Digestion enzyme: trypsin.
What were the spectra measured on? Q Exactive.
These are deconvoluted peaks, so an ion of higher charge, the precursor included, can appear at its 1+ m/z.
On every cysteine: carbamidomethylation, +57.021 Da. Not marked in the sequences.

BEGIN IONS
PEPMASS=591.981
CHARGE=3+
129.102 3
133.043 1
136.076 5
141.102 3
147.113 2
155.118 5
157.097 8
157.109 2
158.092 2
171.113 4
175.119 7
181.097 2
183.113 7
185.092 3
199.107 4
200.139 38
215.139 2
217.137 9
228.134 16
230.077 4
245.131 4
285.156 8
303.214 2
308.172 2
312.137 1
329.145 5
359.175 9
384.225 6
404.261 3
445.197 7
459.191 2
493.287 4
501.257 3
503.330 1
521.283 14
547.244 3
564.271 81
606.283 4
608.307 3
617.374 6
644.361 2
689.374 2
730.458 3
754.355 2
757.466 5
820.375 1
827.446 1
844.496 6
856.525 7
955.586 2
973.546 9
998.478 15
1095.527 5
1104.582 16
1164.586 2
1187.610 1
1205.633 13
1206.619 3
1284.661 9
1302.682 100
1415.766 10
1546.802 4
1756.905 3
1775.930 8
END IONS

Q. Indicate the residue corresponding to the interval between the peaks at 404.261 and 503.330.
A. That is a gap of 99.069, so it matches valine (V) (residue mass 99.068).

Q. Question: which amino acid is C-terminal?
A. R (arginine).

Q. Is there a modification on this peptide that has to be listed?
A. No modification to report.

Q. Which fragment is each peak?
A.
y1 +R 175.119
y2 +K 303.214
y3 +T 404.261
y4 +V 503.330
y5 +N 617.374
y6 +L 730.458
y7 +N 844.496
y8 +E 973.546
y9 +M 1104.582
y10 +T 1205.633
y11 +P 1302.682
y12 +I 1415.766
y13 +M 1546.802
b2 +NI 228.134
b3 +M 359.175
y1-H2O 157.109
y1-NH3 158.092
y10-H2O 1187.610
y11-H2O 1284.661
a2 200.139
internal PT-CO 171.113
internal PT-H2O 181.097
internal PT 199.107
internal IM-CO 217.137
internal IM 245.131
internal PTME 459.191

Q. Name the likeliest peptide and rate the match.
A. NIMIPTMENLNVTKR (confidence 99%)

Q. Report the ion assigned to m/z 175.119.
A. m/z 175.119 corresponds to y1, i.e. the last residue (R), charge 1+.

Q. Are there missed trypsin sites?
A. 1, namely after K14.

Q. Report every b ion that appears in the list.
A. b2 and b3.

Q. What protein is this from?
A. Branched-chain-amino-acid aminotransferase (v1g246094, A7SLW1), residues 367 to 381.